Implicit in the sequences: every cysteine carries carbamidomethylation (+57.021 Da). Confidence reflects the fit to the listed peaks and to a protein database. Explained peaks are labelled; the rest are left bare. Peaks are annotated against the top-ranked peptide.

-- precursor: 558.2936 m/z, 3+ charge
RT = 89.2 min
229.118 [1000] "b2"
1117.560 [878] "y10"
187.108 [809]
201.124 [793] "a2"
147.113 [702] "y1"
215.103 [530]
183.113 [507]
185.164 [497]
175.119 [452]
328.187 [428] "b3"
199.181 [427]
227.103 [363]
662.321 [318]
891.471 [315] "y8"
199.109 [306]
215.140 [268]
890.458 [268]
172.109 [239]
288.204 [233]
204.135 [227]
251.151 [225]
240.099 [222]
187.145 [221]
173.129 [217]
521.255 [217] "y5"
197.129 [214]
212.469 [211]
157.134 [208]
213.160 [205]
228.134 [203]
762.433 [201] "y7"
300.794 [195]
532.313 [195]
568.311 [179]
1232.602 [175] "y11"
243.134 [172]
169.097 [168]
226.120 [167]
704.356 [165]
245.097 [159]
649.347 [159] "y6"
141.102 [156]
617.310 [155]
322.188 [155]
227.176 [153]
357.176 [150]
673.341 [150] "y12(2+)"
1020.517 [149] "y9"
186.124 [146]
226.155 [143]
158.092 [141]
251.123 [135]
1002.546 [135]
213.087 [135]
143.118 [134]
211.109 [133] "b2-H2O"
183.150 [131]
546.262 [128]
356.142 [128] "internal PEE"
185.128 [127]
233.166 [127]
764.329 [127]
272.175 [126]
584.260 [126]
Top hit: IDVLDPEELKSESAK (very high)
Calculated mass: 1671.8567 Da
Precursor mass error: +1.4 ppm
Explained intensity: 32%
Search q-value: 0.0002
Stretches of unproven order: I1-D2, S11-A14

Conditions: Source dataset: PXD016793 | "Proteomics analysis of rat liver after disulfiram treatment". Taxonomy: Rattus norvegicus. The sample: strain: Sprague-Dawley; material: liver; treatment: disulfiram; dose: 100 mg/kg body weight; medium: standard diet; time: 12 weeks. Proteolytic enzyme: trypsin. Spectra were recorded on Q Exactive using HCD fragmentation.